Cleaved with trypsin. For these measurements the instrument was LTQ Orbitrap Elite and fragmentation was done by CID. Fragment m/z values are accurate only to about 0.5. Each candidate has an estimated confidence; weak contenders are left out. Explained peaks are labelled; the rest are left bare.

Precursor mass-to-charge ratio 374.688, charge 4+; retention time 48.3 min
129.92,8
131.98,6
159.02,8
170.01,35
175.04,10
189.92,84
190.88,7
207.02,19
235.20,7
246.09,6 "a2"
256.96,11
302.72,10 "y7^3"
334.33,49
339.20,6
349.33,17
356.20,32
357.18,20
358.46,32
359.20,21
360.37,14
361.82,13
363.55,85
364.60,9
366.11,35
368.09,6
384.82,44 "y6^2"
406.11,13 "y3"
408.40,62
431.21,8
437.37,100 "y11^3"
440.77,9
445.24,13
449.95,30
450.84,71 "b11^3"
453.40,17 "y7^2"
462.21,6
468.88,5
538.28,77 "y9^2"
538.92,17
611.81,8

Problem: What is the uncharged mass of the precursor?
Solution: The m/z less the proton mass (1.00728), all multiplied by 4, is 1494.723 Da.

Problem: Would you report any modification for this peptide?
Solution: No reportable modification.

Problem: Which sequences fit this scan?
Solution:
- WSFGIHPQHMQK (high)

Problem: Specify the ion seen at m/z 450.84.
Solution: Identity of m/z 450.84: b11^3 - the first 11 residues (WSFGIHPQHMQ), charge 3+.

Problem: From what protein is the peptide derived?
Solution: Thiosulfohydrolase SoxB (BAE27_09475, A0A1E7YLY7), residues 242 to 253; it is shared, with other genes numbering 2.

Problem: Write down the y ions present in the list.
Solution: y3, y6, y7, y9 and y11.

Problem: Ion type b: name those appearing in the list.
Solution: b11.